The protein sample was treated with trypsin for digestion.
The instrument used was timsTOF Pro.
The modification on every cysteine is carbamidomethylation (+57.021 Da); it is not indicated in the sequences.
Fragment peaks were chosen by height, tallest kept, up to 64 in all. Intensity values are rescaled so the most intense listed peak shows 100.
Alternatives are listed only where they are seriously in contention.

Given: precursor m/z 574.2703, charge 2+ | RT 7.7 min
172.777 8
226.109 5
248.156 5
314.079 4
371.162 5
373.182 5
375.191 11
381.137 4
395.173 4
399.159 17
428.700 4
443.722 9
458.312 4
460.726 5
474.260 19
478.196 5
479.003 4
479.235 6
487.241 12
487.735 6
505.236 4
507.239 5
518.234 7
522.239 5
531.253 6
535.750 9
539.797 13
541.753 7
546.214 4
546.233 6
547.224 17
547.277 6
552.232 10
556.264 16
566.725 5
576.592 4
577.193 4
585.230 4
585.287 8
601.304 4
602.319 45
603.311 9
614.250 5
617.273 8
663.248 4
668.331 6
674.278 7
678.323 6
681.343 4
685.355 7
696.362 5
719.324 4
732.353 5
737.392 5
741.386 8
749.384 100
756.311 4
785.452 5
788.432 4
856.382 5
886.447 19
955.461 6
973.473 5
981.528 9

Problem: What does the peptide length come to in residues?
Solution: 10 residues.

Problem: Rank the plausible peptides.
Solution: SSSHFQVAER [0.99]

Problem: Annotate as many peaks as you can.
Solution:
* 749.384 = y6+
* 602.319 = y5+
* 474.260 = y4+
* 886.447 = y7+
* 399.159 = b4+
* 487.241 = y8++
* 375.191 = y3+
* 443.722 = y7++
* 585.287 = y5-NH3+
* 518.234 = a5+
* 674.278 = b6+
* 546.233 = b5+
* 955.461 = y8-H2O+
* 371.162 = a4+
* 973.473 = y8+
* 732.353 = y6-NH3+
* 522.239 = y9-NH3++
* 756.311 = b7-NH3+